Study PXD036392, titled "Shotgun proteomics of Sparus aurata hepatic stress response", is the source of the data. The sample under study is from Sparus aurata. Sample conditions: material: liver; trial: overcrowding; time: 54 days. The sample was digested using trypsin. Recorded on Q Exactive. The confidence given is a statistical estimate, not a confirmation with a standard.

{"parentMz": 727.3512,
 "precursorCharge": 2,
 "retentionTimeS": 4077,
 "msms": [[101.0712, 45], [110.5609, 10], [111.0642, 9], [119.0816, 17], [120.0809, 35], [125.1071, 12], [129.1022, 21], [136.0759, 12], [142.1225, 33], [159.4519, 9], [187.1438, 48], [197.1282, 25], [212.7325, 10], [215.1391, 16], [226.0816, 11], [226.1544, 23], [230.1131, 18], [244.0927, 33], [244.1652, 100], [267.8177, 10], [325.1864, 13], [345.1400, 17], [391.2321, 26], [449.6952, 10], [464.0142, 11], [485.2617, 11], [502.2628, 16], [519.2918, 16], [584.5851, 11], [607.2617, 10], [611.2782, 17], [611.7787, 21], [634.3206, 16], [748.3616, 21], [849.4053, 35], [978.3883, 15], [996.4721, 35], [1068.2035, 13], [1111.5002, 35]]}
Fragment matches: 244.1652 -> y2 +PK, 391.2321 -> y3 +F, 519.2918 -> y4 +Q, 634.3206 -> y5 +D, 748.3616 -> y6 +N, 849.4053 -> y7 +T, 996.4721 -> y8 +F, 1111.5002 -> y9 +D, 215.1391 -> b2 +LT, 129.1022 -> y1-18, 226.1544 -> y2-18, 502.2628 -> y4-17, 611.2782 -> y10-18(2+), 611.7787 -> y10-17(2+), 197.1282 -> b2-18, 325.1864 -> b3-18, 187.1438 -> a2, 230.1131 -> internal-TQ, 244.0927 -> internal-QD, 345.1400 -> internal-TQD, 101.0712 -> immonium Q, 120.0809 -> immonium F
Matches:
- LTQDFTNDQFPK: 0.99
Modified residues: none; Chemical formula: C65H96N16O22; Theoretical neutral mass: 1452.6885 Da; Precursor mass error: -0.5 ppm; Matched intensity: 75%; Cleavages seen: 9 of 11; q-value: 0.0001; Protein's organism: Sparus aurata; Measured neutral mass: 1452.688 Da